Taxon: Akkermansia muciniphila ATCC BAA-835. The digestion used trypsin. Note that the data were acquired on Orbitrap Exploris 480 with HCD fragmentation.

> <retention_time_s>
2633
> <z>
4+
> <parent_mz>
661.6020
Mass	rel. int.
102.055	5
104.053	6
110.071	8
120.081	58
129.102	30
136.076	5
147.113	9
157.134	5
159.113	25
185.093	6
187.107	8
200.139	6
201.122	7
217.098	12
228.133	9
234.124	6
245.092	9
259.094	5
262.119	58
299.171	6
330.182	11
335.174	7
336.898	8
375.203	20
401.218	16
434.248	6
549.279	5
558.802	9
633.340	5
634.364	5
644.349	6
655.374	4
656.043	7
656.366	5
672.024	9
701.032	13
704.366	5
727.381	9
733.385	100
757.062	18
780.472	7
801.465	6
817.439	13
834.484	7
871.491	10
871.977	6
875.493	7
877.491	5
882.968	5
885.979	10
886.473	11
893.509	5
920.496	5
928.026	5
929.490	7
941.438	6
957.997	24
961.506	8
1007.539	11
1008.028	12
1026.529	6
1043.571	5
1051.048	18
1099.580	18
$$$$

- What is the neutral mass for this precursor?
  The calculation (m/z − 1.00728) × 4 returns 2642.379 Da.

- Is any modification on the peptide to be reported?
  No, none to report.

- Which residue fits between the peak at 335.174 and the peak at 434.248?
  The interval measures 99.074 and matches valine (V), residue mass 99.068.

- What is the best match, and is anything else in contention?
  FNLAPSVGSHSWLSSLLRQEVGMK
How sure: very high

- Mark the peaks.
  y1 147.113
y3 335.174
y4 434.248
y14^2 817.439
y15^2 885.979
y16^2 929.490
y17^2 957.997
y18^2 1007.539
y18^3 672.024
y19^2 1051.048
y19^3 701.032
y20^2 1099.580
y20^3 733.385
y21^3 757.062
b2 262.119
b3 375.203
b11^2 549.279
y1-H2O 129.102
y16-H2O^2 920.496
b2-NH3 245.092
a2 234.124
SV-CO internal 159.113
PS internal 185.093
SV internal 187.107
NL-CO internal 200.139
LS internal 201.122
NL internal 228.133
NLA internal 299.171
Imm-E 102.055
Imm-M 104.053
Imm-H 110.071
Imm-F 120.081
y15^2 iso1 886.473

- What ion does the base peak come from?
  The annotation at m/z 733.385 is y20^3, which stands for the last 20 residues (PSVGSHSWLSSLLRQEVGMK), charge 3+.

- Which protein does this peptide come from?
  Peptidase C51 domain-containing protein (Amuc_0614, B2UPH4), residues 234 to 257.